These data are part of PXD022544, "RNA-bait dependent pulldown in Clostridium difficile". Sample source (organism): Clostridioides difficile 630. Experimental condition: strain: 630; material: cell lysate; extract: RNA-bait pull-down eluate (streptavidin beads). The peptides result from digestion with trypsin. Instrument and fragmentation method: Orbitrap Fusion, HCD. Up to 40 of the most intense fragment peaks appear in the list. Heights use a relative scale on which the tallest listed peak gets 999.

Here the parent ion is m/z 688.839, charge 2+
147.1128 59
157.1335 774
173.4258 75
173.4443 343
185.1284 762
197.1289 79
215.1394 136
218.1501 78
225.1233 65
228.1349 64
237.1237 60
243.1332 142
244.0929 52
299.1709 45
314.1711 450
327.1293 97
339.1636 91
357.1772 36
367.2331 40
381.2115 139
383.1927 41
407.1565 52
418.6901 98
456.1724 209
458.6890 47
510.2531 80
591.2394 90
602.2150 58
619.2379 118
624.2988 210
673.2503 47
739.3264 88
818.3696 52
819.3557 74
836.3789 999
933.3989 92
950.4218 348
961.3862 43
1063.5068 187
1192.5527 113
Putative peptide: ALELNPDNEYAK [firm]
Mods: none; Theoretical neutral mass: 1375.6620 Da; Intensity explained: 85%; Taxon: Clostridioides difficile
Peak identities:
147.1128 59 y1
157.1335 774 a2
173.4258 75 unassigned
173.4443 343 unassigned
185.1284 762 b2
197.1289 79 unassigned
215.1394 136 internal LE-CO
218.1501 78 y2
225.1233 65 internal LE-H2O
228.1349 64 internal LN
237.1237 60 unassigned
243.1332 142 internal LE
244.0929 52 internal NE
299.1709 45 unassigned
314.1711 450 b3
327.1293 97 internal NPD
339.1636 91 internal ELN-H2O
357.1772 36 internal ELN
367.2331 40 unassigned
381.2115 139 y3
383.1927 41 unassigned
407.1565 52 internal NEY
418.6901 98 y7²⁺
456.1724 209 internal PDNE
458.6890 47 unassigned
510.2531 80 y4
591.2394 90 unassigned
602.2150 58 unassigned
619.2379 118 internal PDNEY
624.2988 210 y5
673.2503 47 unassigned
739.3264 88 y6
818.3696 52 y7-H2O
819.3557 74 y7-NH3
836.3789 999 y7
933.3989 92 y8-NH3
950.4218 348 y8
961.3862 43 unassigned
1063.5068 187 y9
1192.5527 113 y10